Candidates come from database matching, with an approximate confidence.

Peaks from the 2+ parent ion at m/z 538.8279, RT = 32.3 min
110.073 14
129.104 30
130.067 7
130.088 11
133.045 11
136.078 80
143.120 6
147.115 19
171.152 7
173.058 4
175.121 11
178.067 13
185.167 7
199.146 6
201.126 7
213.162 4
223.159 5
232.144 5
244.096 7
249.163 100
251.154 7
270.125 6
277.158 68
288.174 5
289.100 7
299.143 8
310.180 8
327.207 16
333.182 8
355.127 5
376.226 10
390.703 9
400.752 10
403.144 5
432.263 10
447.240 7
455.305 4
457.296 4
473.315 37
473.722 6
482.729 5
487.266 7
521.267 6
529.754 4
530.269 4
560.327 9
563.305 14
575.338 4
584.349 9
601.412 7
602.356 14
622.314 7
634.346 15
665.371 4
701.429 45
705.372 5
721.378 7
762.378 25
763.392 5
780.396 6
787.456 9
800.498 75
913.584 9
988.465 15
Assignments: 147.115 is y1 +K | 473.315 is y4 +PTK | 602.356 is y5 +E | 701.429 is y6 +V | 800.498 is y7 +V | 400.752 is y7++ | 913.584 is y8 +L | 457.296 is y8++ | 277.158 is b2 +YL | 376.226 is b3 +V | 129.104 is y1-H2O | 130.088 is y1-NH3 | 455.305 is y4-H2O | 584.349 is y5-H2O | 249.163 is a2 | 171.152 is internal VV-CO | 185.167 is internal LV-CO | 199.146 is internal VV | 213.162 is internal LV | 327.207 is internal PTK | 136.078 is imm(Y)
Suggested sequence: YLVVEPTKK
Estimated probability: 0.99
Modified residues: none; Molecular formula: C51H85N11O14; Error: +12.5 ppm; Explained intensity: 62%; Bond coverage: 6 of 8; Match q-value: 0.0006; Protein match: RNA-binding protein KhpB (jag, A0AAW9K8E4); Protein's organism: Carnobacterium maltaromaticum; Measured neutral mass: 1075.641 Da; Order not fixed by the main ion series: P6-K8

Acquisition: Experimental condition: material: bacterial cells; medium: meat simulation medium; time: exponential growth phase. Peptides were produced with trypsin as the protease. The instrument in this experiment was Q Exactive HF-X; ions were fragmented by HCD.